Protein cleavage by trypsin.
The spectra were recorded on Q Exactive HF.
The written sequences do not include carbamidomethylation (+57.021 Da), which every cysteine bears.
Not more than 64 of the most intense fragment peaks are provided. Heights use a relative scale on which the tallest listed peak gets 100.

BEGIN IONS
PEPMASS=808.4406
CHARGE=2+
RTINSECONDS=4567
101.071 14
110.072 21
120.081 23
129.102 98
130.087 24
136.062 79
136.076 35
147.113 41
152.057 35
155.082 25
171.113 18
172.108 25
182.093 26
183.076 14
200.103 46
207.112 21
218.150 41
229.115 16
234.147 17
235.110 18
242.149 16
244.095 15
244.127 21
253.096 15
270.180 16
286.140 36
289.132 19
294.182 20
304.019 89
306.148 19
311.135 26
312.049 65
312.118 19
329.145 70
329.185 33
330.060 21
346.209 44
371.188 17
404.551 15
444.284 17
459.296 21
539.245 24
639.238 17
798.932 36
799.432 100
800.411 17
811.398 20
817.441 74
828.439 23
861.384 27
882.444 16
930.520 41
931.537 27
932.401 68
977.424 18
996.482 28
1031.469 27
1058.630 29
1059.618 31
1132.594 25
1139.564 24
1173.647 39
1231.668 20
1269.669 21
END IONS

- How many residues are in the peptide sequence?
  The peptide has 15 residues.

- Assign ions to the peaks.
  {"129.102": "y1-H2O+", "130.087": "y1-NH3+", "147.113": "y1+", "171.113": "b2+", "234.147": "y2+", "286.140": "b3+", "444.284": "y4+", "799.432": "prec-H2O++", "1132.594": "y10+", "1231.668": "y11+", "1269.669": "b12+"}

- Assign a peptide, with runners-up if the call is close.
  - IGDVVSAIECKPISK | 95%
Another precursor seems to contribute: QAEIDKITQEIQAK [z=2] - b2+ 200.103, y2+ 218.150, b3+ 329.145, y3+ 346.209, y4+ 459.296, y7+ 817.441, y10+ 1173.647